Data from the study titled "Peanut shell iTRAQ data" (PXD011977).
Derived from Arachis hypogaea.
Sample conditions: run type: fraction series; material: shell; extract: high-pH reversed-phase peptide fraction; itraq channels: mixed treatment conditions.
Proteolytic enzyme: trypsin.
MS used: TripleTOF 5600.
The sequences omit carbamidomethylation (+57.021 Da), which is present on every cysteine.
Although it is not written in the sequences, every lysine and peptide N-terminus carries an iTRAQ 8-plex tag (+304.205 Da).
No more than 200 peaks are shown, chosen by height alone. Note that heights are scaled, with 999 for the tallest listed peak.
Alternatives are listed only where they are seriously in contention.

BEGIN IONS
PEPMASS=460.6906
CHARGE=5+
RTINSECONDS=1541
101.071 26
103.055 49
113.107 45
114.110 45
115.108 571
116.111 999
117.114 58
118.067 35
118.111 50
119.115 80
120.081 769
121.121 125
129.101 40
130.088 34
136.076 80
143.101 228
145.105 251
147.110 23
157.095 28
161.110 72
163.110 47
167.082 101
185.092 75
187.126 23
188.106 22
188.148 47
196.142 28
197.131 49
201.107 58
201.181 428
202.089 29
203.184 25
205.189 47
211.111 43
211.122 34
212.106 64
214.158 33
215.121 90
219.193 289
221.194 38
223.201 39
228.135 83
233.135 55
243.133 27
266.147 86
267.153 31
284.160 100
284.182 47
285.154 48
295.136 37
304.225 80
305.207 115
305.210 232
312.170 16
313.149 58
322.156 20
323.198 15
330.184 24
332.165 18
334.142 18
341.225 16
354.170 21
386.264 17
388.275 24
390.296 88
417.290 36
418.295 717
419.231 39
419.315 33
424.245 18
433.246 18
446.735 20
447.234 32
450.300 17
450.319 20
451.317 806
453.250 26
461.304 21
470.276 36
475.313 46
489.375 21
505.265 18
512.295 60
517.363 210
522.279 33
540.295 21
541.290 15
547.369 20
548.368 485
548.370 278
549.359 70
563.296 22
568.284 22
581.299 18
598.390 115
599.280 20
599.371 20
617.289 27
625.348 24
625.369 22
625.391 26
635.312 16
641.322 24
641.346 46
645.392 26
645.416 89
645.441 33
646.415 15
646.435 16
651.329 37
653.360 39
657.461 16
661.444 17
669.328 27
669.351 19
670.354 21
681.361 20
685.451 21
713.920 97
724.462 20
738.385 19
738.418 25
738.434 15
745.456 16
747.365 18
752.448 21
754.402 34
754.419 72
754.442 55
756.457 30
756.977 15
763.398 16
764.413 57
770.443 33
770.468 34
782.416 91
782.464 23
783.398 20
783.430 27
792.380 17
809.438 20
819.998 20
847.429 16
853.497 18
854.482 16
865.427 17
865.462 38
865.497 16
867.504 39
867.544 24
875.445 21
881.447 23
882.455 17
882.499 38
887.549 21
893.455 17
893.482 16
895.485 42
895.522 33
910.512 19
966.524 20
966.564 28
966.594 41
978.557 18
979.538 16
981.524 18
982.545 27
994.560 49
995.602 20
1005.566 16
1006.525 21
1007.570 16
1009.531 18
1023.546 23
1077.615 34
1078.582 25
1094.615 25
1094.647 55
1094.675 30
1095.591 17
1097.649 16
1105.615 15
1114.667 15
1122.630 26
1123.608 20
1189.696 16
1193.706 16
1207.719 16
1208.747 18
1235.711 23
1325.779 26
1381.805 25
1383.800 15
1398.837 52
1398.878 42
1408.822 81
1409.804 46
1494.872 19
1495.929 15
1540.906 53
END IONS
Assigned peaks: 101.071 immonium Q, 113.107 tag reporter, 114.110 tag reporter, 115.108 tag reporter, 116.111 tag reporter, 117.114 tag reporter, 118.111 tag reporter, 119.115 tag reporter, 121.121 tag reporter, 305.210 tag ion, 313.149 internal-PNT, 390.296 a1, 418.295 b1, 451.317 y1, 489.375 a2, 517.363 b2, 548.370 y2, 645.416 b3, 646.415 b3+i, 713.920 b10(2+), 819.998 b12(2+), 887.549 b5, 1097.649 b7-NH3, 1325.779 b9, 1408.822 b10-H2O, 1409.804 b10-NH3
Call: IVQIEARPNTLVLPK - secure
Mods: only the fixed ones
Elemental formula: C91[13C]14H183N27[15N]2O27
Theoretical neutral mass: 2298.4249 Da
Precursor mass error: -3.6 ppm
Matched intensity: 38%
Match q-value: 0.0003
Precursor neutral mass: 2298.417 Da
Stretches of unproven order: I4-E5, A6-N9, L11-V12